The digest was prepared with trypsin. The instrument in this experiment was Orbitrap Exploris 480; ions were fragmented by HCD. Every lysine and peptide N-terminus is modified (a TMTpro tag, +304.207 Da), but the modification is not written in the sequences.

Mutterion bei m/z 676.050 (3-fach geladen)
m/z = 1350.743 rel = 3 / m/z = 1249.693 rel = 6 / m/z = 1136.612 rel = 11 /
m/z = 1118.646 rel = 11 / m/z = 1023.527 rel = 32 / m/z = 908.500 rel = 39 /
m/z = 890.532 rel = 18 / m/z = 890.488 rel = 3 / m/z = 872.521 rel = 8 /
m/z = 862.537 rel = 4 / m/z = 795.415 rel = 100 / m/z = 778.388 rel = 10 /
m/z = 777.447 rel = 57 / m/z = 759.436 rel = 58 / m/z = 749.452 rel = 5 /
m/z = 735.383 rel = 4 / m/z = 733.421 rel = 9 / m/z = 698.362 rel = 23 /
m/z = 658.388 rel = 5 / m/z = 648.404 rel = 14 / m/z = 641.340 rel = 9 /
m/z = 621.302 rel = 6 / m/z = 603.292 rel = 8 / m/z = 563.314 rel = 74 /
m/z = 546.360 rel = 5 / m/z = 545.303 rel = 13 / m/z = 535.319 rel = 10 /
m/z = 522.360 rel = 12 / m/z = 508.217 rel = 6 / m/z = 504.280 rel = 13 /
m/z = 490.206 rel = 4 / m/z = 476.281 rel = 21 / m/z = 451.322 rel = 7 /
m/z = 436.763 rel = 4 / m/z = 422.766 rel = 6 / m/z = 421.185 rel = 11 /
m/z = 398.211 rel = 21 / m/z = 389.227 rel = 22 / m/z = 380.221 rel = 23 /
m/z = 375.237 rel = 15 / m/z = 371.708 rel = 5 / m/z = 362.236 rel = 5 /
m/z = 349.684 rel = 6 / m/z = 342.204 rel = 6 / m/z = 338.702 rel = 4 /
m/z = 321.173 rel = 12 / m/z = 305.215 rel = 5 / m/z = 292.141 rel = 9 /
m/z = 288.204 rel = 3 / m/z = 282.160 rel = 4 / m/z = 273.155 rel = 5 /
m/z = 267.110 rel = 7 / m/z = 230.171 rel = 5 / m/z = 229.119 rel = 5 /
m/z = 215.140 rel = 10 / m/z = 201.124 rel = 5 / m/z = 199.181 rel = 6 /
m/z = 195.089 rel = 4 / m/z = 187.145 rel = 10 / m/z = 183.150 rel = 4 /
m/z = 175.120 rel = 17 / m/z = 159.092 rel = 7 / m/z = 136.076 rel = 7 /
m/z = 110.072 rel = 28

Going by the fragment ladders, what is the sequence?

The neutral mass is 2025.128 Da for the 3+ precursor at m/z 676.050.

y ions, from the C-terminus, starting at water plus a proton (19.018):
y1 175.120: +156.102 = R
y2 288.204: +113.084 = L/I
y3 375.237: +87.033 = S
y4 504.280: +129.043 = E
y5 641.340: +137.060 = H
y6 698.362: +57.022 = G
y7 795.415: +97.053 = P
y8 908.500: +113.085 = L/I
y9 1023.527: +115.027 = D
y10 1136.612: +113.085 = L/I
y11 1249.693: +113.081 = L/I
y12 1350.743: +101.050 = T
Interval from the last y ion to the full peptide (MH+): 675.39 = an unresolved gap

b ladder, starting at 1.007 for a proton, read from the N-terminus:
b1 362.236: +361.229 = G with the terminal +304.21
b2 476.281: +114.045 = N
b3 563.314: +87.033 = S
b5 777.447: +214.133 = a gap that fits L/I + T (order open)
b6 890.532: +113.085 = L/I
b8 1118.646: +228.114 = a gap that fits D + L/I, or E + V (order open)

From b 563.314, y 1350.743 and the neutral mass: 113.09 = L/I

Answer: the peptide is GNSLTLIDLPGHESLR, with calculated mass 2025.118 Da. Note that the steps do not separate L from I.

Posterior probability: 99%
Identified fragments: 795.415 = y7, 563.314 = b3, 759.436 = b5-18, 777.447 = b5, 908.500 = y8, 1023.527 = y9, 110.072 = imm H, 698.362 = y6, 476.281 = b2, 398.211 = y7(2+), 890.532 = b6, 175.120 = y1, 375.237 = y3, 504.280 = y4, 545.303 = b3-18, 321.173 = y5(2+), 1118.646 = b8, 1136.612 = y10, 421.185 = int(PGHE), 215.140 = int(LT), 187.145 = int(LT-28), 778.388 = y7-17, 535.319 = a3, 292.141 = int(PGH), 641.340 = y5, 872.521 = b6-18, 267.110 = int(HE), 349.684 = y6(2+), 342.204 = int(LID), 508.217 = int(PGHES), 1249.693 = y11, 621.302 = int(PGHESL), 305.215 = tag ion, 201.124 = int(SL), 658.388 = b4-18, 362.236 = b1, 749.452 = a5, 229.119 = int(ID), 195.089 = int(GH), 862.537 = a6, 1350.743 = y12, 890.488 = y8-18, 288.204 = y2